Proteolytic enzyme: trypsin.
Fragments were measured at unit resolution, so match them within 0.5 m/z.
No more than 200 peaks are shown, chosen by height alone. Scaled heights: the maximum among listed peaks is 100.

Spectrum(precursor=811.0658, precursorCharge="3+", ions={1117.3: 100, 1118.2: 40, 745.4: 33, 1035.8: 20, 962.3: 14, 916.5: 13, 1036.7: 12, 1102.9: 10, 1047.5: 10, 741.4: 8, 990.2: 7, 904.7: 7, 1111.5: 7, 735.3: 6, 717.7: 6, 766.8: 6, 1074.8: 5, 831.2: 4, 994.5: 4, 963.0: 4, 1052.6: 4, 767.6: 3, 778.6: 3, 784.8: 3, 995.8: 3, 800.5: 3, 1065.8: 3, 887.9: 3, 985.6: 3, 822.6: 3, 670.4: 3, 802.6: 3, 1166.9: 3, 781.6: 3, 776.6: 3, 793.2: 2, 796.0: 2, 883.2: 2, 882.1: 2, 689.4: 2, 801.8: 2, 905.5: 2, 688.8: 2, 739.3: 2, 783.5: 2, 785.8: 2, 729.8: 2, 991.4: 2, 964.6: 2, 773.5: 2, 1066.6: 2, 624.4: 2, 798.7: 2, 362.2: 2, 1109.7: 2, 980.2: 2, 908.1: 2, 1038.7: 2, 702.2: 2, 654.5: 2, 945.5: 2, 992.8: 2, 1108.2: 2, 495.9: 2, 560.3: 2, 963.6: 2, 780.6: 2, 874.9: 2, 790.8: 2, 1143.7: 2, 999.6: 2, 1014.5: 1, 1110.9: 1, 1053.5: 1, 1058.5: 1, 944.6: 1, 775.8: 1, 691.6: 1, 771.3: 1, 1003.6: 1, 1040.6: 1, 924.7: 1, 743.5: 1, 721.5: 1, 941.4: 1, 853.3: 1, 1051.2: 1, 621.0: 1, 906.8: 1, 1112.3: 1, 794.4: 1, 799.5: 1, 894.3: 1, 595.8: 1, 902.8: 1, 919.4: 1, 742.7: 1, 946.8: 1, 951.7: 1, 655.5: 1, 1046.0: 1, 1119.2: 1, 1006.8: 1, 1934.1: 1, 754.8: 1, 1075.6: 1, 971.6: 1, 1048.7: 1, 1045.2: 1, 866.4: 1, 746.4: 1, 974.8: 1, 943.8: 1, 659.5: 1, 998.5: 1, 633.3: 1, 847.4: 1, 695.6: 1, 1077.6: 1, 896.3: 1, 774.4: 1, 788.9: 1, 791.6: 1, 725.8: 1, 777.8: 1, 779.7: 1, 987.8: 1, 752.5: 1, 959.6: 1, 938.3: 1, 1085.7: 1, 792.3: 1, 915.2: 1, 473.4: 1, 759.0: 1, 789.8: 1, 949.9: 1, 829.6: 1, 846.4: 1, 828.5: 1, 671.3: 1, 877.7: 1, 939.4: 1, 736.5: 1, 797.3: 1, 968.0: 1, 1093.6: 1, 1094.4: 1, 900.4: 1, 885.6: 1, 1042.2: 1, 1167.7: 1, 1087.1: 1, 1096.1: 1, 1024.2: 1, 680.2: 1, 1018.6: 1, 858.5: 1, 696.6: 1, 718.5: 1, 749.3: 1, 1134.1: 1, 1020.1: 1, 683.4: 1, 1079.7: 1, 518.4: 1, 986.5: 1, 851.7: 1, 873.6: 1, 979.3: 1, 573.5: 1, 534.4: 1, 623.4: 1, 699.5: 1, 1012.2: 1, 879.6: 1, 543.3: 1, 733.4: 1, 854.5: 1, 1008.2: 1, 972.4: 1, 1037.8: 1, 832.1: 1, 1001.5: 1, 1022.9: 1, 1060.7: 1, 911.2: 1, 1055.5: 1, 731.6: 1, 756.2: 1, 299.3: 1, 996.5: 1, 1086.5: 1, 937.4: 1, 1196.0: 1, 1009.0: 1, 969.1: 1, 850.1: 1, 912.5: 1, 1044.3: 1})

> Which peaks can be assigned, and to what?
688.8 y11²⁺
717.7 y12²⁺
745.4 y18³⁺
766.8 y13²⁺
831.2 y14²⁺
904.7 y15²⁺
962.3 y16²⁺
1035.8 y17²⁺
1117.3 y18²⁺
1166.9 y19²⁺

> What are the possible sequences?
1. VVYFDFQVGEEKPLFDQENK, 99%

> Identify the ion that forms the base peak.
m/z 1117.3 is due to y18²⁺, that is, the last 18 residues (YFDFQVGEEKPLFDQENK), charge 2+.

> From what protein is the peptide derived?
GOLD domain-containing protein (A0A8W8P7E3), residues 117 to 136 (shared; other genes: 4).